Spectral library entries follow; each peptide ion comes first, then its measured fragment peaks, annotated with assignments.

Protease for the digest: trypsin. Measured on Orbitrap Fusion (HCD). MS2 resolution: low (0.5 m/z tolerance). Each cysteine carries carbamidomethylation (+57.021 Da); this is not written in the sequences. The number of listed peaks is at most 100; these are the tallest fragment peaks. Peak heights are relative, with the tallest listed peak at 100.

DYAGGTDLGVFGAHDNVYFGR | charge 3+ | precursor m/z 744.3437
126.0 (16)
136.1 (17) (Y immonium)
175.1 (17) (y_1)
187.2 (10)
215.1 (10) (y_2-NH3)
227.2 (9)
229.1 (8)
244.1 (13)
251.1 (100) (a_2)
252.1 (18)
258.1 (9)
274.2 (17)
279.0 (37) (b_2)
301.0 (10)
331.1 (10)
349.8 (10)
379.1 (8) (y_3)
383.2 (9)
389.2 (14)
403.2 (15)
443.2 (9)
466.2 (11)
483.2 (17)
484.1 (9)
497.3 (9)
502.3 (10)
504.1 (16)
528.3 (9)
531.3 (8)
539.8 (11) (b_11-H2O²⁺ or y_9²⁺)
555.3 (9)
571.2 (9)
577.3 (11) (b_12²⁺)
582.7 (12)
596.4 (20)
600.4 (13)
603.4 (8)
606.8 (14)
615.3 (20)
620.3 (9)
628.5 (22)
641.6 (20)
642.4 (10)
646.3 (9)
653.1 (9)
656.3 (9)
664.2 (9)
674.5 (9)
685.3 (9)
694.0 (10)
711.2 (9)
714.5 (11)
716.3 (10)
719.9 (31) (y_13²⁺)
720.7 (9)
729.4 (9)
735.3 (13)
755.4 (10) (y_6)
756.5 (14)
769.3 (9)
774.7 (9)
776.6 (24) (y_14²⁺)
789.5 (10)
791.3 (15)
792.0 (8)
802.5 (8)
803.7 (16)
821.2 (11)
834.0 (18) (y_15²⁺)
840.4 (9)
842.5 (24)
862.1 (9)
870.3 (11) (y_7)
873.4 (14)
874.5 (12)
882.5 (11)
884.5 (13) (y_16²⁺)
885.5 (9)
892.6 (9)
903.6 (19)
912.9 (16) (y_17²⁺)
914.1 (10)
932.8 (9)
941.7 (47) (y_18²⁺)
942.6 (10)
944.4 (11)
951.5 (9)
959.5 (16)
977.2 (57) (y_19²⁺)
1005.6 (13)
1007.5 (14) (y_8)
1009.6 (9)
1057.5 (9)
1073.5 (10)
1135.4 (41) (y_10)
1136.5 (24) (y_10 13C)
1282.6 (25) (y_11)
1283.5 (22) (y_11 13C)
1381.5 (9)
1438.7 (11) (y_13)
Estimated confidence: 99%

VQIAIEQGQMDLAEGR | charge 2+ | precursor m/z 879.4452
129.1 (15)
185.1 (27)
193.0 (15)
211.1 (20) (b_2-NH3)
228.1 (68) (b_2)
232.1 (12) (y_2)
270.1 (13)
316.1 (11)
326.6 (12)
341.2 (44) (b_3)
412.3 (33) (b_4)
426.2 (15)
428.3 (10)
432.2 (11) (y_4)
497.3 (14) (a_5)
498.8 (10)
511.8 (14)
525.4 (24) (b_5)
545.5 (22)
556.1 (13)
558.2 (10)
561.2 (12)
563.2 (12)
570.4 (12)
580.2 (11)
583.7 (18)
584.7 (13)
591.3 (14)
608.5 (13)
610.5 (14)
629.1 (12)
637.7 (18)
646.3 (21)
651.8 (12)
660.5 (17) (y_6)
671.5 (14)
676.8 (14)
682.2 (11)
686.9 (10)
693.4 (21)
701.9 (11)
702.6 (12)
717.1 (21)
723.6 (18)
726.5 (13)
728.3 (16)
732.8 (27)
745.8 (11)
750.2 (21)
753.3 (16)
759.3 (17)
760.2 (19)
761.1 (12)
769.4 (12)
773.7 (10)
774.6 (20)
781.4 (13)
783.0 (100)
788.7 (11)
791.3 (19) (y_7)
804.5 (39)
818.5 (15)
838.9 (17)
842.1 (15)
861.5 (18)
864.2 (22)
867.5 (15)
869.1 (11)
872.9 (12)
881.8 (12)
901.5 (14)
916.7 (11)
919.4 (32) (y_8)
923.1 (13)
937.4 (14)
976.4 (73) (y_9)
977.5 (15) (y_9 13C)
979.4 (16)
988.4 (11)
995.4 (11)
1010.7 (13)
1019.8 (10)
1084.1 (12)
1086.5 (17) (y_10-H2O)
1087.5 (31) (y_10-NH3)
1104.6 (48) (y_10)
1105.6 (22) (y_10 13C)
1137.1 (12)
1169.6 (17)
1172.5 (10)
1198.7 (14)
1215.6 (17) (y_11-H2O)
1221.6 (14)
1233.5 (85) (y_11)
1234.4 (22) (y_11 13C)
1235.4 (13)
1346.7 (53) (y_12)
1417.7 (68) (y_13)
1530.8 (17) (y_14)
1531.7 (14) (y_14 13C)
Estimated confidence: 99%

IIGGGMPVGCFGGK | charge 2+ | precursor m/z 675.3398
129.1 (3) (y_1-H2O)
130.1 (2)
133.0 (3)
136.0 (2)
143.1 (2)
155.0 (2)
169.1 (4)
197.2 (3)
199.2 (66) (a_2)
200.2 (6)
204.1 (2) (y_2)
216.3 (2)
227.1 (24) (b_2)
228.1 (3)
237.2 (3)
257.1 (2)
261.2 (3) (y_3)
265.2 (4)
275.1 (3)
284.2 (4) (b_3)
285.2 (4)
286.1 (2)
300.1 (2)
303.1 (8)
315.1 (2)
322.2 (2)
329.3 (2)
340.2 (5)
357.1 (2)
368.2 (2)
370.3 (3) (a_5)
371.2 (3)
388.2 (6)
398.4 (5) (b_5)
408.3 (7) (y_4)
411.3 (12) (y_8²⁺)
414.2 (2)
416.1 (10)
417.1 (5)
453.3 (7)
457.5 (2)
475.5 (2)
484.3 (3)
499.2 (2)
501.2 (7) (a_6)
523.5 (3)
529.2 (2) (b_6)
533.3 (2)
561.4 (3)
568.2 (5) (y_5)
569.3 (5)
574.7 (2)
575.9 (2)
603.5 (3)
618.3 (4)
619.2 (5)
622.0 (2)
625.4 (19) (y_6)
626.3 (3)
654.3 (2)
670.1 (2)
693.3 (2)
694.2 (2)
698.4 (2)
716.3 (3)
724.3 (5) (y_7)
725.2 (2) (y_7 13C)
755.2 (5)
755.8 (3)
756.8 (2)
784.8 (3)
803.4 (5) (y_8-H2O)
804.6 (5)
821.4 (88) (y_8)
822.4 (26) (y_8 13C)
823.4 (4)
832.0 (2)
844.6 (2)
853.5 (12)
854.6 (4)
863.2 (3)
879.8 (2)
890.7 (3)
920.4 (3)
946.5 (7)
952.5 (8) (y_9)
953.5 (3) (y_9 13C)
982.0 (5)
1009.4 (8) (y_10)
1063.4 (4)
1064.5 (3)
1066.5 (8) (y_11)
1067.5 (3) (y_11 13C)
1122.6 (2)
1123.5 (100) (y_12)
1124.5 (37) (y_12 13C)
1125.5 (8)
1134.6 (2)
1236.6 (6) (y_13)
1237.6 (3) (y_13 13C)
Estimated confidence: 99%